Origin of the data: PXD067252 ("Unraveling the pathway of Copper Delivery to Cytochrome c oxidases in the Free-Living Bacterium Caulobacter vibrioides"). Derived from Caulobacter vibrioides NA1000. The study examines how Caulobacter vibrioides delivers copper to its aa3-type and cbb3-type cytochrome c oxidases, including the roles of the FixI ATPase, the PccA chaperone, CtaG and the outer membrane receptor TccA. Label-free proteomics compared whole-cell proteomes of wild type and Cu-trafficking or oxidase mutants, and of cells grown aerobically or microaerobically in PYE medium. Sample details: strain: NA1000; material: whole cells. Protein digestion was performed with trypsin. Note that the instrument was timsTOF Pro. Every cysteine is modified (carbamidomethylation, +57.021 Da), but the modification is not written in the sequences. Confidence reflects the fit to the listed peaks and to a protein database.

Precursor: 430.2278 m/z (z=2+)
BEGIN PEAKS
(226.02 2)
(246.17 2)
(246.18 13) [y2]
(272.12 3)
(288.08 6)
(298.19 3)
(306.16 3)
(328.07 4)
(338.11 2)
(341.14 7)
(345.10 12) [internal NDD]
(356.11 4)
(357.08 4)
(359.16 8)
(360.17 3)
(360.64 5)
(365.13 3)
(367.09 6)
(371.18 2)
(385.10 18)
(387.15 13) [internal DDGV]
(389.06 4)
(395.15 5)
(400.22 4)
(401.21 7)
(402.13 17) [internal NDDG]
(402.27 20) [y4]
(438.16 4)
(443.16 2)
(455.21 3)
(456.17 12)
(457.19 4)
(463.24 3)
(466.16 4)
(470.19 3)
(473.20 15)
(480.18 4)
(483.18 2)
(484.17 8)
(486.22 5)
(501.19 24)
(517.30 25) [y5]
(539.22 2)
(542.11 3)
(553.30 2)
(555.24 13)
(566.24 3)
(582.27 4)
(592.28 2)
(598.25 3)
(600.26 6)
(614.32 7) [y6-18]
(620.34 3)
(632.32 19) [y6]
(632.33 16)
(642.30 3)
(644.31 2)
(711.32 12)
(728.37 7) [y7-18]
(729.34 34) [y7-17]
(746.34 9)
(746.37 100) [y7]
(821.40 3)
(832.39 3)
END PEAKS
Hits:
* INDDGVVK	near certain, 99%
Modified residues: none | Molecular formula: C36H62N10O14 | Theoretical neutral mass: 858.4447 Da | Precursor mass error: -4.2 ppm | Share of listed intensity explained: 48% | Bond coverage: 5 of 7 | Species: Caulobacter vibrioides | Measured neutral mass: 858.441 Da | Order taken from the database: G5-V6, V7-K8